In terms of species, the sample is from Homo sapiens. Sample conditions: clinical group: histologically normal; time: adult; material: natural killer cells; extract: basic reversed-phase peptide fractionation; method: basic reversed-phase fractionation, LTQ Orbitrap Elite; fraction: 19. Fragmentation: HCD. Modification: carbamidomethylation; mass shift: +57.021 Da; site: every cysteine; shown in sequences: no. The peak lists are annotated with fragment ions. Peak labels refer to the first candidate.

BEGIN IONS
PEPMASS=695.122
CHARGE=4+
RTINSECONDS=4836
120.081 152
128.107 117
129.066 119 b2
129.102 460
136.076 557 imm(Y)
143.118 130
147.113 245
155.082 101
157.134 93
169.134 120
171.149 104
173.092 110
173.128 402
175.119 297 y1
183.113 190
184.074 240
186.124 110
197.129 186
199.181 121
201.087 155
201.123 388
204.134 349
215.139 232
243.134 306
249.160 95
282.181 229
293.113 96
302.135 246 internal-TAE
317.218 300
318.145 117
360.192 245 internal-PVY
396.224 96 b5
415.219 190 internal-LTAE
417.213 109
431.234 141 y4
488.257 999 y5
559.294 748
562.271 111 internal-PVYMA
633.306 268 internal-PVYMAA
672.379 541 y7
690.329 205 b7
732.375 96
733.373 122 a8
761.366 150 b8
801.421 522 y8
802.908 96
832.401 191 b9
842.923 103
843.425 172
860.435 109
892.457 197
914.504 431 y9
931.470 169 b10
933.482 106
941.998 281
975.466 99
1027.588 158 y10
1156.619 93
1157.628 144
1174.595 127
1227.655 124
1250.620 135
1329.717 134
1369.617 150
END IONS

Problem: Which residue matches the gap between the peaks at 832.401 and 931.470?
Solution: Spacing 99.069 -> valine (V), residue mass 99.068.

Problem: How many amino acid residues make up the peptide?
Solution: 27 residues long.

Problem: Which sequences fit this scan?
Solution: AGAPVYMAAVLEYLTAEILELAGNAAR (0.99)

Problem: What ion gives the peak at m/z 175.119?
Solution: The peak at m/z 175.119 comes from y1, that is, the last residue (R), charge 1+.

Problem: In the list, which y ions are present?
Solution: y1, y4, y5, y7, y8, y9 and y10.

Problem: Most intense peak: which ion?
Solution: You are looking at y5 at m/z 488.257, which corresponds to the last 5 residues (GNAAR), charge 1+.

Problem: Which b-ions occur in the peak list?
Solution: b2, b5, b7, b8, b9 and b10.